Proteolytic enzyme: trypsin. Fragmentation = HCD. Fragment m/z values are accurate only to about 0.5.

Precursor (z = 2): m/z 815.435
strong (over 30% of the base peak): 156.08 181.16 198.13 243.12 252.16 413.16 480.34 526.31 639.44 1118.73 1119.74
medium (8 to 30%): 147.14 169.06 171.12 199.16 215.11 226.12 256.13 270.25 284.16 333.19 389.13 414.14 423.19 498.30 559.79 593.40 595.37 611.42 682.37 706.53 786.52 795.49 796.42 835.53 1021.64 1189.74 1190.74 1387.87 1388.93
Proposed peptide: [+57.0215]-ANPTAPWELIFSVK [tentative]
Observed mass: 1628.855 Da
Labelled peaks:
m/z 147.14: y1
m/z 333.19: y3
m/z 480.34: y4
m/z 593.40: y5
m/z 706.53: y6
m/z 835.53: y7
m/z 1021.64: y8
m/z 1118.73: y9
m/z 559.79: y9 2+
m/z 1189.74: y10
m/z 595.37: y10 2+
m/z 1387.87: y12
m/z 243.12: b2
m/z 795.49: b7
m/z 226.12: b2-NH3
m/z 423.19: b4-H2O
m/z 215.11: a2
m/z 796.42: b7 iso1
m/z 1119.74: y9 iso1
m/z 1190.74: y10 iso1
m/z 1388.93: y12 iso1